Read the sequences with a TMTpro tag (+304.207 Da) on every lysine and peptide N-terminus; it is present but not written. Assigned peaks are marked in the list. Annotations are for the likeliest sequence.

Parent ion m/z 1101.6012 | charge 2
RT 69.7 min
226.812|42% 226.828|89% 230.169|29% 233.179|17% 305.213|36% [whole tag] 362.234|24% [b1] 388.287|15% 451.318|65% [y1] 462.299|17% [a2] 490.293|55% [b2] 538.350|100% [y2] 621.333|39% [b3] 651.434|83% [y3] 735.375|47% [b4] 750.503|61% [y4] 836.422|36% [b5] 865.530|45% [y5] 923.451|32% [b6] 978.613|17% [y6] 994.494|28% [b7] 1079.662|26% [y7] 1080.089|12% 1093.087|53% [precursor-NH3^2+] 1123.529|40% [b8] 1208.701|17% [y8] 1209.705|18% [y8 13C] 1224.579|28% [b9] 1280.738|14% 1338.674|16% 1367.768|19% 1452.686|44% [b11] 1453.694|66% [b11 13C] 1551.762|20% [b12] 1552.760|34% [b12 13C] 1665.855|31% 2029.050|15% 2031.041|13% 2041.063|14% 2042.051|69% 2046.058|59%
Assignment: GQMNTSAETIDVLSK (99%)
Modified residues: only the fixed ones
Calculated monoisotopic mass: 2201.1859 Da
Precursor mass error: +0.9 ppm
Matched intensity: 69%
Bonds covered: 14 of 14
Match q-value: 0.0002
Protein: Transcription factor CBF/NF-Y/archaeal histone domain-containing protein (Bd0055, Q6MRM1)
Protein positions: 19-33
Taxon: Bdellovibrio bacteriovorus
Precursor neutral mass: 2201.188 Da

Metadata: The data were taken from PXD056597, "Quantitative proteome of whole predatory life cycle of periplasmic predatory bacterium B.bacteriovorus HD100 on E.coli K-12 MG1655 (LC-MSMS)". Species sampled: Bdellovibrio bacteriovorus HD100. Sample details: strain: HD100 and K-12 MG1655; material: cell pellet; genotype: wild type; medium: Ca/HEPES buffer. Enzyme: trypsin. Instrument: Orbitrap Fusion Lumos.